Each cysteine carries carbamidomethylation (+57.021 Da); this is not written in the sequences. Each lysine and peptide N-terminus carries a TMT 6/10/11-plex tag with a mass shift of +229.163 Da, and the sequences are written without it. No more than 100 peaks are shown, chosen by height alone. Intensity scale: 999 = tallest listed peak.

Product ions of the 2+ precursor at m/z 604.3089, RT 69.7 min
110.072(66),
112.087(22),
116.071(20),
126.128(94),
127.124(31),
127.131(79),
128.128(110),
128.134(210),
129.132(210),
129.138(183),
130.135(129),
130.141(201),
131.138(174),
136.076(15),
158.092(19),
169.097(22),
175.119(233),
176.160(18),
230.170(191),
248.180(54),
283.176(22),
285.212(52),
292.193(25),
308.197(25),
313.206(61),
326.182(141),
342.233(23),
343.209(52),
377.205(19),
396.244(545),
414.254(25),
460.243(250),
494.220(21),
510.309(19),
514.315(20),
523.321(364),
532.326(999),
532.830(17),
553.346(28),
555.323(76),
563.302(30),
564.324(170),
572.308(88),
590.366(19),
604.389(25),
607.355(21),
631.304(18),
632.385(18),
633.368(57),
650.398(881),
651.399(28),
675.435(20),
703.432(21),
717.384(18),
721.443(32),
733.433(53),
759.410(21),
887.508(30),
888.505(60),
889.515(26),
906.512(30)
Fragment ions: 112.087 imm. R-NH3, 126.128 tag reporter, 127.124 tag reporter, 127.131 tag reporter, 128.128 tag reporter, 128.134 tag reporter, 129.132 tag reporter, 129.138 tag reporter, 130.135 tag reporter, 130.141 tag reporter, 131.138 tag reporter, 158.092 y1-NH3, 175.119 y1, 230.170 tag ion, 308.197 int(PPL), 326.182 y3-NH3, 343.209 y3, 377.205 b1, 460.243 b2-H3PO4, 494.220 b2-CH4SO, 553.346 y5, 555.323 precursor-H3PO4^2, 572.308 precursor-CH4SO^2, 633.368 y6-NH3, 650.398 y6, 651.399 y6+i, 733.433 y7-H3PO4
Best hit: M[Oxidation]T[Phospho]PPLPAR
Confidence: 99%
Mods: oxidation on M1 and phosphorylation on T2; Bonds covered: 5 of 7; Protein's organism: Mus musculus; Observed mass: 1206.603 Da; Stretches of unproven order: P4-L5, P6-A7

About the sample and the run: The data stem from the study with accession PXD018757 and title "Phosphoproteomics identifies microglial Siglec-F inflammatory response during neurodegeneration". This one is from Mus musculus. Experimental condition: method: TMT labelled, phosphopeptide enrichment, LC-MS/MS. Digestion: trypsin. MS/MS fragmentation: HCD.